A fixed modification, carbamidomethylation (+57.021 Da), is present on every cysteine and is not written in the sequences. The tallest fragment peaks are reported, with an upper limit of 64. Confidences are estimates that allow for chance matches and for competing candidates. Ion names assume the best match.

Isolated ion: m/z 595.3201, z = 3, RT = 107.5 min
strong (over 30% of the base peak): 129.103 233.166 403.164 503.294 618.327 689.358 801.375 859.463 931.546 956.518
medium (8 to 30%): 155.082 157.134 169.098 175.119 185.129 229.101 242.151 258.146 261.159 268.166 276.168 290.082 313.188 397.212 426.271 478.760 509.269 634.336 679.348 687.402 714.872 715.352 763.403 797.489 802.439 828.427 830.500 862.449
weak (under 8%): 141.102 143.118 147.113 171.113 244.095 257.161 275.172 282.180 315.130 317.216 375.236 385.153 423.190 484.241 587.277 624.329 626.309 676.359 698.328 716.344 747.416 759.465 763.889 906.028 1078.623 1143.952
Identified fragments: 175.12 (y1), 276.17 (y2), 375.24 (y3), 503.29 (y4), 618.33 (y5), 689.36 (y6), 802.44 (y7), 859.46 (y8), 956.52 (y9), 478.76 (y9(2+)), 185.13 (b2), 313.19 (b3), 426.27 (b4), 715.35 (b6), 828.43 (b7), 698.33 (b6-NH3), 157.13 (a2), 143.12 (GL-CO internal), 155.08 (PG internal), 171.11 (GL internal), 242.15 (LQ internal), 244.10 (DQ internal), 268.17 (LPG internal), 290.08 (CE internal), 315.13 (ADQ internal), 385.15 (ICE-H2O internal), 397.21 (ELPG internal), 403.16 (ICE internal)
Leading candidate: ALQICELPGLADQVTR, 0.99
Molecular formula: C76H130N22O25S; Backbone bonds with an ion: 13 of 15; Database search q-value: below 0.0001; Protein match: Mitochondrial antiviral-signaling protein (Mavs, Q8VCF0); Precursor neutral mass: 1782.938 Da

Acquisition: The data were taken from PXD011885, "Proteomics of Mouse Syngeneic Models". The origin of the sample is Mus musculus. Ten commonly used mouse syngeneic tumor models were characterised by proteomics, alongside genomics and transcriptomics, to compare them with human tumors for immuno-oncology model selection. Cells grown in vitro and tumors grown in immunocompetent strain-matched mice were split into membrane-enriched and soluble fractions. These runs are membrane fractions, one per model. Recorded for this sample: strain: EL4; tumor type: T cell lymphoma; extract: membrane-enriched fraction. Protease: trypsin. Data were collected with HCD fragmentation on Q Exactive.